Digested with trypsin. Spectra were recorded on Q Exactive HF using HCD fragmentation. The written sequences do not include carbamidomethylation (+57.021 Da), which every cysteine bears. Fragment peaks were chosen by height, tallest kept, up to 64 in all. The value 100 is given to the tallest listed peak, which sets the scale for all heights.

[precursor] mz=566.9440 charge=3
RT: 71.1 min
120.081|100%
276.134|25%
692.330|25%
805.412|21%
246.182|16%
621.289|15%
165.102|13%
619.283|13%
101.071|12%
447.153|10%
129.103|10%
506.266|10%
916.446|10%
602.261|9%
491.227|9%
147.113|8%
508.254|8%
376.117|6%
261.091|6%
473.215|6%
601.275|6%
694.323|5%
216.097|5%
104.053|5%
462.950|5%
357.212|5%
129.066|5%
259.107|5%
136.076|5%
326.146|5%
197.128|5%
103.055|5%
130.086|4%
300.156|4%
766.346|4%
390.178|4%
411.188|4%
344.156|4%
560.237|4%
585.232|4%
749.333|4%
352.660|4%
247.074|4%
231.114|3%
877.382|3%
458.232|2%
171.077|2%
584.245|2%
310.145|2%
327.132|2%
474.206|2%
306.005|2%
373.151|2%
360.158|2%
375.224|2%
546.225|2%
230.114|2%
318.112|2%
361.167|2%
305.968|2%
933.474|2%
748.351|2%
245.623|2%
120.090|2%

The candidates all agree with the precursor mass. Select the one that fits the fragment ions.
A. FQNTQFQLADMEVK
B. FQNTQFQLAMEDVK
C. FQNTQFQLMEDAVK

A, namely FQNTQFQLADMEVK. Matched b and y ions: 13 for A, 11 for B and 10 for C.

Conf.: 99%
Fragment matches: immonium Q at 101.071, immonium M at 104.053, immonium F at 120.081, y(1)-H2O at 129.103, y(1)-NH3 at 130.086, y(1) at 147.113, NT internal at 216.097, TQ internal at 230.114, y(2) at 246.182, DM internal at 247.074, b(2)-NH3 at 259.107, ME internal at 261.091, b(2) at 276.134, LAD internal at 300.156, ADM internal at 318.112, QNT-H2O internal at 326.146, QNT internal at 344.156, y(3)-H2O at 357.212, MEV internal at 360.158, b(3)-NH3 at 373.151, y(3) at 375.224, DME internal at 376.117, b(3) at 390.178, ADME internal at 447.153, y(8)-H2O(2+) at 458.232, b(4)-H2O at 473.215, b(4) at 491.227, y(4) at 506.266, b(5)-H2O at 601.275, b(5)-NH3 at 602.261, b(5) at 619.283, y(5) at 621.289, y(6) at 692.330, b(6)-H2O at 748.351, b(6)-NH3 at 749.333, b(6) at 766.346, y(7) at 805.412, b(7)-NH3 at 877.382, y(8)-NH3 at 916.446, y(8) at 933.474